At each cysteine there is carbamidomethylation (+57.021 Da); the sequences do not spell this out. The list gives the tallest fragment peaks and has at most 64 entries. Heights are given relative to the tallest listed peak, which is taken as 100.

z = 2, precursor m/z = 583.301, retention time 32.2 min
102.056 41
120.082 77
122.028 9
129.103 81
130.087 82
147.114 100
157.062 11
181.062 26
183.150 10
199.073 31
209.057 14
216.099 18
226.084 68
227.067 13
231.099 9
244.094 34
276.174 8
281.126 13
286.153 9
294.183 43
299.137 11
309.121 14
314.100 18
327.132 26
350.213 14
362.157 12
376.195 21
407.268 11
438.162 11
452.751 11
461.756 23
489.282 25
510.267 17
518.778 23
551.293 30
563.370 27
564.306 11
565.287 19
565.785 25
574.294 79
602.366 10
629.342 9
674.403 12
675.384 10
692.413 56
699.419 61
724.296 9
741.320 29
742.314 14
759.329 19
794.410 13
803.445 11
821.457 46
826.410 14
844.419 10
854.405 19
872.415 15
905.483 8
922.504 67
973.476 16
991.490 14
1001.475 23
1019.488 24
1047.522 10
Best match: ENTEERLFK (0.99)
PTMs: none; Molecular formula: C50H80N14O18; Theoretical neutral mass: 1164.5775 Da; Residues whose order the peaks leave open: none
Peak labels: 102.056 (a1) | 120.082 (immonium F) | 129.103 (y1-H2O) | 130.087 (y1-NH3) | 147.114 (y1) | 216.099 (a2) | 226.084 (b2-H2O) | 227.067 (b2-NH3) | 231.099 (internal-TE) | 244.094 (b2) | 276.174 (y2-H2O) | 286.153 (internal-ER) | 294.183 (y2) | 327.132 (b3-H2O) | 407.268 (y3) | 452.751 (y7-H2O^2+) | 461.756 (y7^2+) | 510.267 (y8-NH3^2+) | 518.778 (y8^2+) | 563.370 (y4) | 574.294 (p-H2O^2+) | 674.403 (y5-H2O) | 675.384 (y5-NH3) | 692.413 (y5) | 741.320 (b6-H2O) | 759.329 (b6) | 803.445 (y6-H2O) | 821.457 (y6) | 844.419 (a7) | 854.405 (b7-H2O) | 872.415 (b7) | 905.483 (y7-NH3) | 922.504 (y7) | 991.490 (a8) | 1001.475 (b8-H2O) | 1019.488 (b8)

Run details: This sample is of Homo sapiens origin. Sample details: method: Q Exactive, LC-MS/MS. Enzymatic digestion was performed using trypsin. Fragmentation was carried out by HCD.